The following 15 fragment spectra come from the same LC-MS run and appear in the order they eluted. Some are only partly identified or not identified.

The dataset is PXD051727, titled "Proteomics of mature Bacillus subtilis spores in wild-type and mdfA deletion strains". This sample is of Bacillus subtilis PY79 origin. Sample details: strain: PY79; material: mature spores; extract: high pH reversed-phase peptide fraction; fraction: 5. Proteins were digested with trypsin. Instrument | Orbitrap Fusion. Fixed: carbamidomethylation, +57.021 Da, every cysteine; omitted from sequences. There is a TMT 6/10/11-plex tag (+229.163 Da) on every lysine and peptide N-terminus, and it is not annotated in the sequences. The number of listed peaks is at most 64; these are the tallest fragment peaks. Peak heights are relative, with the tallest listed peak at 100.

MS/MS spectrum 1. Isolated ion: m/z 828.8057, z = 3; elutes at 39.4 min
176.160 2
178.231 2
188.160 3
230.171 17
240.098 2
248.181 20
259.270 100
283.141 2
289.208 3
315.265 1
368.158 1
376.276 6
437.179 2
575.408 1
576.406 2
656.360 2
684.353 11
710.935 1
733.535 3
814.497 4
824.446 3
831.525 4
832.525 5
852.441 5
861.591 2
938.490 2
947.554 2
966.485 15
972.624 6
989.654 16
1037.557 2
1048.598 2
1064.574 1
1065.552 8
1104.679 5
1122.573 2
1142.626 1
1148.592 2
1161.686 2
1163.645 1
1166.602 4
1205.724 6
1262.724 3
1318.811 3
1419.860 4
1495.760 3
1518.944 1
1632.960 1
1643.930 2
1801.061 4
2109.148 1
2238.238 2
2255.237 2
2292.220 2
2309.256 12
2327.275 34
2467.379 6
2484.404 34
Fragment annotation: 230.17 = cleaved tag | 283.14 = internal-PAN | 376.28 = y1 | 656.36 = a4 | 684.35 = b4 | 733.54 = y2 | 824.45 = a6 | 852.44 = b6 | 861.59 = y3 | 938.49 = a7 | 966.49 = b7 | 972.62 = y4-NH3 | 989.65 = y4 | 1037.56 = a8 | 1065.55 = b8 | 1104.68 = y5 | 1148.59 = b9-H2O | 1166.60 = b9 | 1205.72 = y6 | 1318.81 = y7 | 1419.86 = y8 | 1495.76 = b12 | 1632.96 = y10 | 1801.06 = y12 | 2109.15 = b15 | 2484.40 = precursor
Best candidate: Q[-17.0265]QQSPANVTLTDQQKK
Certainty: outside chance, 25%
Could also be: QQ[-17.0265]QSPANVTLTDQQKK, outside chance, 25%; QQQ[-17.0265]SPANVTLTDQQKK, outside chance, 25%
These differ only in where the modification sits.

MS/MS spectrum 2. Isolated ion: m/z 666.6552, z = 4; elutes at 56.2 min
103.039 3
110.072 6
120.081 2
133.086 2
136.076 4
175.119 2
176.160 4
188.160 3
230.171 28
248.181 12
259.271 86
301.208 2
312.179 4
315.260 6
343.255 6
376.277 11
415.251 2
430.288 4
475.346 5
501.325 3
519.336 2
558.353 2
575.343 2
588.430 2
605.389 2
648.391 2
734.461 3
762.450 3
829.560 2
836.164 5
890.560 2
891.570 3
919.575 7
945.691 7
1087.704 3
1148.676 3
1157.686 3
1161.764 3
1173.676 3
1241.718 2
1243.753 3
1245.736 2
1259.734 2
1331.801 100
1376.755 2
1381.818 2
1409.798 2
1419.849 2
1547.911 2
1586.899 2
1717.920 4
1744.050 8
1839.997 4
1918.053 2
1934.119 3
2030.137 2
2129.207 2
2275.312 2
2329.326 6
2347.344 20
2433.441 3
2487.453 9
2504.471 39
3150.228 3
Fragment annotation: 120.08 = immonium F | 230.17 = cleaved tag | 301.21 = b1 | 376.28 = y1 | 415.25 = b2 | 475.35 = y2 | 558.35 = b6^2+ | 588.43 = y3 | 919.58 = b4 | 945.69 = y4 | 1243.75 = b7 | 1331.80 = precursor^2+ | 1419.85 = y8 | 1547.91 = y9 | 1717.92 = b11
Best candidate: ANFKPVQTEEDKLVK at M+1
Certainty: probable, 90%
Could also be: -

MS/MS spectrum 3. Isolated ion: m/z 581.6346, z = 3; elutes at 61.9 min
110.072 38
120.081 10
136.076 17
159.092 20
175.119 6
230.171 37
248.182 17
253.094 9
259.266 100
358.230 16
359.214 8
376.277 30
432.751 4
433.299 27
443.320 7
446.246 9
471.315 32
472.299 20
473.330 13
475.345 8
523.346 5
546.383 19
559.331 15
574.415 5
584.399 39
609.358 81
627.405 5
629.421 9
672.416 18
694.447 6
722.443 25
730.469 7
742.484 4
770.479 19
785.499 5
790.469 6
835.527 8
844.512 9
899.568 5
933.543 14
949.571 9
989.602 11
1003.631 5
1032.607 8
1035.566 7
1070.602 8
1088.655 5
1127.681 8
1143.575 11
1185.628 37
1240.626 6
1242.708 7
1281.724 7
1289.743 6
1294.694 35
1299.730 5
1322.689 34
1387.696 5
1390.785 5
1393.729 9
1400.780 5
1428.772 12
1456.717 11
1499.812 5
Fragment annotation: 110.07 = immonium H | 136.08 = immonium Y | 159.09 = immonium W | 230.17 = cleaved tag | 358.23 = b2 | 443.32 = a3 | 471.32 = b3 | 584.40 = b4 | 742.48 = a5 | 770.48 = b5 | 933.54 = b6 | 1070.60 = b7 | 1185.63 = b8 | 1294.69 = a9 | 1322.69 = b9 | 1393.73 = b10 | 1456.72 = y12
Best candidate: GAILWYHDHAM[+15.9949]AL
Certainty: secure, 99%
Could also be: -

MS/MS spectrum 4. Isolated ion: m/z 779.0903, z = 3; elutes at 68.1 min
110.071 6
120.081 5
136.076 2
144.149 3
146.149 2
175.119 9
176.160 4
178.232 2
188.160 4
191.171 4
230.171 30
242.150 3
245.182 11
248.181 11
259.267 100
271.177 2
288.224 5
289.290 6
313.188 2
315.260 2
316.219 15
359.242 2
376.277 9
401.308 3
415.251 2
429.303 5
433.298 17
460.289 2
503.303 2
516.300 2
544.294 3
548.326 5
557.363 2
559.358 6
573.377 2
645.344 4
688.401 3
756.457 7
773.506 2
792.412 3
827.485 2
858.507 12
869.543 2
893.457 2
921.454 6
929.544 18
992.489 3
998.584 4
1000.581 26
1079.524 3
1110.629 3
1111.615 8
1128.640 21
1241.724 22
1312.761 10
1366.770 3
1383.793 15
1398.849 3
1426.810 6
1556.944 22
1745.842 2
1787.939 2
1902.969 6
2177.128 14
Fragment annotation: 120.08 = immonium F | 230.17 = cleaved tag | 376.28 = y1 | 415.25 = b2 | 433.30 = y2 | 516.30 = a3 | 544.29 = b3 | 548.33 = y3 | 645.34 = b4 | 792.41 = b5 | 893.46 = a6 | 921.45 = b6 | 992.49 = b7 | 1079.52 = b8 | 1787.94 = b12 | 1902.97 = b13
Best candidate: GQETFEASFFGKN[+0.9840]GK
Certainty: probable, 90%
Could also be: -

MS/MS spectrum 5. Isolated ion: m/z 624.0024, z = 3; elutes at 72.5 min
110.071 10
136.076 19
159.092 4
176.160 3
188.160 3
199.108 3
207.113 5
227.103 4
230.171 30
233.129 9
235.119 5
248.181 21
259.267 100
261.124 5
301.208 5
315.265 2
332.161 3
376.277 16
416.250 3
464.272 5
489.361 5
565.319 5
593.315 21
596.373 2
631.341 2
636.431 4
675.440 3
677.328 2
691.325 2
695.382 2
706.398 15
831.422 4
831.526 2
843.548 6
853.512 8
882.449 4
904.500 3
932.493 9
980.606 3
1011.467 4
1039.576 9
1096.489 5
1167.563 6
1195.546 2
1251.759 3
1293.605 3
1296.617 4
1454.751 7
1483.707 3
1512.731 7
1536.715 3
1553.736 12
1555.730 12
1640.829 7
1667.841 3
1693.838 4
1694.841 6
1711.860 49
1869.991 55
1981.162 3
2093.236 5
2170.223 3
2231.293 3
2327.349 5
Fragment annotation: 159.09 = immonium W | 230.17 = cleaved tag | 376.28 = y1 | 416.25 = b1 | 489.36 = y2 | 631.34 = b3 | 675.44 = y3 | 831.42 = b5 | 831.53 = y5 | 1039.58 = y7 | 1096.49 = b8 | 1454.75 = y11 | 1869.99 = precursor
Best candidate: WTNAEGEGVWIK + a sodium ion in place of a proton (+21.982 Da) (site open)
Certainty: uncertain, 40%
Could also be: -

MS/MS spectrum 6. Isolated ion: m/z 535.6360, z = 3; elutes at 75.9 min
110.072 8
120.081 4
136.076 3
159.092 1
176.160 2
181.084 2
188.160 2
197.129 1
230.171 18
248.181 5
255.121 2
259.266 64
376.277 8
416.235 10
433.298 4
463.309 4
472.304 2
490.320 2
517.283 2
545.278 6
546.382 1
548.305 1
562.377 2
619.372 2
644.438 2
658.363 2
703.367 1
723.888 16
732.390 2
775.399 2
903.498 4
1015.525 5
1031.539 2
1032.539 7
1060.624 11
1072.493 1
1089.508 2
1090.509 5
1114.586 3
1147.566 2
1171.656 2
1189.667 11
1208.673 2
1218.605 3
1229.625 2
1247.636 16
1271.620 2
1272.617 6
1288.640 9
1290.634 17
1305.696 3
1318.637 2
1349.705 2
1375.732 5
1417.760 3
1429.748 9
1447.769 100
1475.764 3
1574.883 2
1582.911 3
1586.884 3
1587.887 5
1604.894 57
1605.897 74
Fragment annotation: no assignments
Best candidate: not identified

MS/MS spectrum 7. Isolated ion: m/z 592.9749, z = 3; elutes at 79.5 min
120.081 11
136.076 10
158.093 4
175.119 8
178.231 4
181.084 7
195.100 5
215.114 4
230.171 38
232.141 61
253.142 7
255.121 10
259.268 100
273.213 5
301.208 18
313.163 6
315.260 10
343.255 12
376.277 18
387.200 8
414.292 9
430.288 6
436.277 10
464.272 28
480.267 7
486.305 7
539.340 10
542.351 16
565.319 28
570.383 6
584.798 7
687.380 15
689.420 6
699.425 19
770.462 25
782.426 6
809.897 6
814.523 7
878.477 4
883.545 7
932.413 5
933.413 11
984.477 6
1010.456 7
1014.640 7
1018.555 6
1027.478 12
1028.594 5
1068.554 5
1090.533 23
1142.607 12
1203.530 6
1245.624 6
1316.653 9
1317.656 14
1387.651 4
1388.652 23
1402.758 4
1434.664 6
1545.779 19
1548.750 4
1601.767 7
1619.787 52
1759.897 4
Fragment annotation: 120.08 = immonium F | 136.08 = immonium Y | 158.09 = y1-NH3 | 175.12 = y1 | 215.11 = y2-NH3 | 230.17 = cleaved tag | 232.14 = y2 | 315.26 = a1 | 343.26 = b1 | 414.29 = b2 | 542.35 = b3 | 687.38 = y6 | 689.42 = b4 | 1090.53 = b7 | 1317.66 = b9 | 1434.66 = y12 | 1545.78 = b11
Best candidate: IAQFYTDLNIDGR and a sodium ion in place of a proton (+21.982 Da), position not fixed by the fragments
Certainty: probable, 90%
Could also be: -

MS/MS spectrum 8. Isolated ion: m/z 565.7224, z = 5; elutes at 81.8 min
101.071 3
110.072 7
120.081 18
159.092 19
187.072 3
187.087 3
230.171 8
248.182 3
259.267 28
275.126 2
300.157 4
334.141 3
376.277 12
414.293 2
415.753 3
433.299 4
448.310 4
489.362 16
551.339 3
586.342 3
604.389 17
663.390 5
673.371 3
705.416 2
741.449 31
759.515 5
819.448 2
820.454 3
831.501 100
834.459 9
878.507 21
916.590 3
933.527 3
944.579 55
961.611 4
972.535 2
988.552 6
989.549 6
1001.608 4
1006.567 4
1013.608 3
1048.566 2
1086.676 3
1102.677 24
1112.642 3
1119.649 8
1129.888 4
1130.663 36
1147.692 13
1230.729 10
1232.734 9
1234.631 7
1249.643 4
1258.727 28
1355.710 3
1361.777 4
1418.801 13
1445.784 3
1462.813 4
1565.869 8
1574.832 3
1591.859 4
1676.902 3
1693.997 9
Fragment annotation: 101.07 = immonium Q | 110.07 = immonium H | 120.08 = immonium F | 159.09 = immonium W | 187.07 = internal-GE | 230.17 = cleaved tag | 275.13 = internal-HH | 300.16 = internal-GEL | 334.14 = internal-FGE | 376.28 = y1 | 489.36 = y2 | 604.39 = y3 | 741.45 = y4 | 831.50 = b3 | 878.51 = y5 | 916.59 = a4 | 944.58 = b4 | 988.55 = y6-H2O | 989.55 = y6-NH3 | 1006.57 = y6 | 1102.68 = a5 | 1119.65 = y7 | 1130.66 = b5 | 1230.73 = a6 | 1232.73 = y8 | 1258.73 = b6 | 1361.78 = y9 | 1418.80 = y10 | 1445.78 = b8-NH3 | 1462.81 = b8 | 1565.87 = y11 | 1574.83 = b9-NH3 | 1591.86 = b9 | 1676.90 = y12-NH3
Best candidate: EKDIWQFGELLQHHDLK at M+1
Certainty: secure, 99%
Could also be: -

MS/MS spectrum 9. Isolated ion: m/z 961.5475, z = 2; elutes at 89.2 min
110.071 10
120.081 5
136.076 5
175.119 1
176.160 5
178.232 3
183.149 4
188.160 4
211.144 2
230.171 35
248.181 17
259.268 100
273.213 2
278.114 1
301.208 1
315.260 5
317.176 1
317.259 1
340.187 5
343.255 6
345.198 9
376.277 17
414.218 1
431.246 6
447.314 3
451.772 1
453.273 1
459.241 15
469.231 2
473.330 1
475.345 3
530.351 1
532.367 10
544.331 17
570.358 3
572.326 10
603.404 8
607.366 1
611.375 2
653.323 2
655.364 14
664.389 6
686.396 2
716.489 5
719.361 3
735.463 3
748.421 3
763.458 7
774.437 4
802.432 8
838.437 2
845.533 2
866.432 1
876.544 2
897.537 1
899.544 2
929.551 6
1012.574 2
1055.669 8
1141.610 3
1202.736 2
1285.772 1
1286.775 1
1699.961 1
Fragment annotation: 120.08 = immonium F | 230.17 = cleaved tag | 340.19 = internal-PLE | 345.20 = b1 | 376.28 = y1 | 431.25 = a2 | 453.27 = internal-PLEI | 459.24 = b2 | 475.35 = y2 | 532.37 = y3 | 544.33 = a3 | 572.33 = b3 | 603.40 = y4 | 655.36 = b4-CH4SO | 716.49 = y5 | 719.36 = b4 | 802.43 = b5-CH4SO | 838.44 = a5 | 845.53 = y6 | 866.43 = b5 | 1012.57 = b7-CH4SO | 1055.67 = y8 | 1141.61 = b8-CH4SO | 1202.74 = y9 | 1285.77 = y10-CH4SO | 1286.78 = y10-CH4SO M+1
Best candidate: DNIM[+15.9949]FPLEIAGVK at M+1
Certainty: secure, 99%
Could also be: -

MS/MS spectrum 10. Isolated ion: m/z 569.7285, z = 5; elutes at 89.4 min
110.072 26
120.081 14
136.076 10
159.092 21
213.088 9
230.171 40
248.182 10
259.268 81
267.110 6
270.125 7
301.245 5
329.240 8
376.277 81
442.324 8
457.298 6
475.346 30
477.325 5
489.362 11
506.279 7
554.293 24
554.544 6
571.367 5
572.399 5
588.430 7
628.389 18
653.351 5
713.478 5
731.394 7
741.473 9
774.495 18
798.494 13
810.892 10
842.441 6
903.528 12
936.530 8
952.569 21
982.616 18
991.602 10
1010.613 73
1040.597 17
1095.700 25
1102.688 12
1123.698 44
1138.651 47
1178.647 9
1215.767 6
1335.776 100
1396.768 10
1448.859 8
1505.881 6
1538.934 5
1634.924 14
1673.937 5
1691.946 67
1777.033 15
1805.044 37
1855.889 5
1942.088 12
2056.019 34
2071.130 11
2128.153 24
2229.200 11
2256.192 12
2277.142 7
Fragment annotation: 110.07 = immonium H | 120.08 = immonium F | 213.09 = internal-PD | 230.17 = cleaved tag | 267.11 = internal-HE | 376.28 = y1 | 475.35 = y2 | 506.28 = b2 | 588.43 = y3 | 653.35 = b3 | 774.50 = y5 | 982.62 = a4 | 1010.61 = b4 | 1040.60 = y7 | 1095.70 = a5 | 1123.70 = b5 | 1335.78 = b7 | 1396.77 = y11 | 1448.86 = b8 | 1505.88 = b9 | 1634.92 = b10 | 1673.94 = b11-H2O | 1691.95 = b11 | 1777.03 = a12 | 1805.04 = b12 | 1942.09 = b13 | 2071.13 = b14 | 2128.15 = b15
Best candidate: FEFKLPDIGEGIHEGEIVK
Certainty: secure, 99%
Could also be: -

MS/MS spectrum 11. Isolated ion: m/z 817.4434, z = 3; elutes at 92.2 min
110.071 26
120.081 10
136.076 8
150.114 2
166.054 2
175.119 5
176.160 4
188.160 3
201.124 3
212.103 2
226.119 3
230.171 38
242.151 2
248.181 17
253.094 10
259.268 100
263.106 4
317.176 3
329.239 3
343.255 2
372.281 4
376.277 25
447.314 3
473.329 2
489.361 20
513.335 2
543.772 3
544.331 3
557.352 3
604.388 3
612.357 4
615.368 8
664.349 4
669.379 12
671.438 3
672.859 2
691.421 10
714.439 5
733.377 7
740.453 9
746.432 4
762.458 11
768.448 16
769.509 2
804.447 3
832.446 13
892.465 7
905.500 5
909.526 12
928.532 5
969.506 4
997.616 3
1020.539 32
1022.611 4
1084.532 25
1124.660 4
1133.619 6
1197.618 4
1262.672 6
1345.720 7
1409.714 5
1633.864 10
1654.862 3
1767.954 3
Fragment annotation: 110.07 = immonium H | 120.08 = immonium F | 230.17 = cleaved tag | 376.28 = y1 | 489.36 = y2 | 604.39 = y3 | 612.36 = b4-CH4SO | 669.38 = b5-CH4SO | 691.42 = y4 | 733.38 = b5 | 762.46 = y5 | 768.45 = b6-CH4SO | 804.45 = a6 | 832.45 = b6 | 909.53 = y6 | 969.51 = b7 | 1020.54 = b8-CH4SO | 1022.61 = y7 | 1084.53 = b8 | 1133.62 = b9-CH4SO | 1197.62 = b9
Best candidate: M[+15.9949]IGEGVHDLQTLFASDLK at M+2
Certainty: favoured, 75%
Could also be: M[+15.9949]IGEGVHDLQ[+0.9840]TLFASDLK at M+1, outside chance, 25%
The 1 Da shift has two readings: isotope or deamidation.

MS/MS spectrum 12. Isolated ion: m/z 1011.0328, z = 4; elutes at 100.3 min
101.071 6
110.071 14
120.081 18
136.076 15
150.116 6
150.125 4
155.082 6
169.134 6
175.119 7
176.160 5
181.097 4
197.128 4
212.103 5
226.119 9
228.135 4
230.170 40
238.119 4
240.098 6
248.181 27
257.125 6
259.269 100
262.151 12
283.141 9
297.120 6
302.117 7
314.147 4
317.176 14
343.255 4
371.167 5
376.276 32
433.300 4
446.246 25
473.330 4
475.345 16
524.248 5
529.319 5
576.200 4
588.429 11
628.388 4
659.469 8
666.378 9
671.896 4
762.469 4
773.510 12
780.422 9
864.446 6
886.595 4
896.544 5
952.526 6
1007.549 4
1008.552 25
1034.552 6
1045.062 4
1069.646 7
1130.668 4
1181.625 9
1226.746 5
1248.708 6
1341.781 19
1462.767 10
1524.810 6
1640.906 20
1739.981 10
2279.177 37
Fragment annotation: 101.07 = immonium Q | 120.08 = immonium F | 136.08 = immonium Y | 230.17 = cleaved tag | 376.28 = y1 | 446.25 = b2 | 475.35 = y2 | 524.25 = internal-NVYF | 576.20 = internal-PSM[+15.9949]DE | 588.43 = y3 | 659.47 = y4 | 773.51 = y5 | 886.60 = y6 | 1130.67 = y8 | 1226.75 = b8 | 1341.78 = b9 | 1640.91 = b12 | 1739.98 = b13 | 2279.18 = b17
Best candidate: TDPIGVGKDGQNVYFNDIWPSM[+15.9949]DEINALVK at M+2
Certainty: favoured, 75%
Could also be: TDPIGVGKDGQNVYFNDIW[+15.9949]PSMDEINALVK at M+2, outside chance, 5%; TDPIGVGKDGQNVYFN[+0.9840]DIWPSM[+15.9949]DEINALVK at M+1, outside chance, 5%

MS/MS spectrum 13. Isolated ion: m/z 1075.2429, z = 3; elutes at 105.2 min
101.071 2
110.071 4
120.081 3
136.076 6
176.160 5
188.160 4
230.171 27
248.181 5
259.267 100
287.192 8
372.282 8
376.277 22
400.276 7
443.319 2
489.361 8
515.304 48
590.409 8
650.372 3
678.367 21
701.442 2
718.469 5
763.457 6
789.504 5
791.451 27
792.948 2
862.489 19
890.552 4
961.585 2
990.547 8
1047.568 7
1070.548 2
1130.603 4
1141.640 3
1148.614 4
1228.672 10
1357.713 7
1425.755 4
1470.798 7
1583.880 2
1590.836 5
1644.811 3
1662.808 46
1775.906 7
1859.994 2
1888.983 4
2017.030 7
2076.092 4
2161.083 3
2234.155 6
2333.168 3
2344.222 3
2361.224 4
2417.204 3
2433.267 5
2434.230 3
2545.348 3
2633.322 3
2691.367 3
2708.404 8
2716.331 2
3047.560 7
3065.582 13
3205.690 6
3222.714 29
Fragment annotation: no assignments
Best candidate: no peptide assigned

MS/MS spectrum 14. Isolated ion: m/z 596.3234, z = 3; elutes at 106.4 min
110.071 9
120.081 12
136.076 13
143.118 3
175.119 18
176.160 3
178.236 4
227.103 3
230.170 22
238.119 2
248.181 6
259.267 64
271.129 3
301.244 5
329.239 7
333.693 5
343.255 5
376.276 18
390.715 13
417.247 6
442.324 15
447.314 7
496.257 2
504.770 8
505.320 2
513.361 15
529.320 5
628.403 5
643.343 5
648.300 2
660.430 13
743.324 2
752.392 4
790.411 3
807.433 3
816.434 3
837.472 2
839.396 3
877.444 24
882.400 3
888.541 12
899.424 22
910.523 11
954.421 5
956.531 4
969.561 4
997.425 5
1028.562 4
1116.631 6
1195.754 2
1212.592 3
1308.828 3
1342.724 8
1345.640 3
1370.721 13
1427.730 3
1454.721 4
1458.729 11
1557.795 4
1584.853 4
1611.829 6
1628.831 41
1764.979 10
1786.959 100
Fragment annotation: 120.08 = immonium F | 175.12 = y1 | 230.17 = cleaved tag | 301.24 = a1 | 329.24 = b1 | 417.25 = y3 | 442.32 = b2 | 513.36 = b3 | 643.34 = y5 | 660.43 = b4 | 790.41 = y6 | 877.44 = y7 | 910.52 = b6 | 997.43 = y8-NH3 | 1342.72 = a10 | 1345.64 = y11 | 1370.72 = b10 | 1458.73 = y12 | 1786.96 = precursor
Best candidate: VLAFIDSFPEIER and a sodium ion in place of a proton (+21.982 Da), position not fixed by the fragments
Certainty: probable, 90%
Could also be: -

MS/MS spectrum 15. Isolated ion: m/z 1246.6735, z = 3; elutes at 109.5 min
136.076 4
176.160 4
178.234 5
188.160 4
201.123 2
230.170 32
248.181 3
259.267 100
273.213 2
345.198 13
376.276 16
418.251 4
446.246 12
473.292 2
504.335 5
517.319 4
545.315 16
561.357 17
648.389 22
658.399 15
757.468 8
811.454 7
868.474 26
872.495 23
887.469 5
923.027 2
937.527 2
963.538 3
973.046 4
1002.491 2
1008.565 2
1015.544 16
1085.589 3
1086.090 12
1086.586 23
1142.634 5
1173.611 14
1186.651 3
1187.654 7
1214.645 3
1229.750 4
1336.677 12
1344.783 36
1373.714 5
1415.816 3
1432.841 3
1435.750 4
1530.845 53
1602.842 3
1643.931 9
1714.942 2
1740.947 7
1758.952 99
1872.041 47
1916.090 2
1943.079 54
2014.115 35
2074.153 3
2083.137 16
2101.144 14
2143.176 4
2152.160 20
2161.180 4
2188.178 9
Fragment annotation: 136.08 = immonium Y | 201.12 = internal-TV | 230.17 = cleaved tag | 345.20 = b1 | 376.28 = y1 | 418.25 = a2 | 446.25 = b2 | 473.29 = internal-DK | 504.34 = y2 | 517.32 = a3 | 545.32 = b3 | 561.36 = y3 | 648.39 = y4 | 658.40 = b4 | 757.47 = b5 | 811.45 = y5 | 868.47 = y6 | 872.50 = b6 | 963.54 = b14-NH3^2+ | 1015.54 = y7 | 1085.59 = b17-H2O^2+ | 1086.09 = b17-NH3^2+ | 1086.59 = y8 | 1173.61 = y9 | 1229.75 = b7 | 1336.68 = y10 | 1344.78 = b8 | 1415.82 = b9 | 1435.75 = y11 | 1530.85 = b10 | 1643.93 = b11 | 1740.95 = b12-H2O | 1758.95 = b12 | 1872.04 = b13 | 1943.08 = b14 | 2014.12 = b15 | 2083.14 = b16-H2O | 2101.14 = b16 | 2188.18 = b17
Best candidate: DTVLVDKDADLDLAASSIVYSAFGYSGQK at M+2
Certainty: secure, 99%
Could also be: -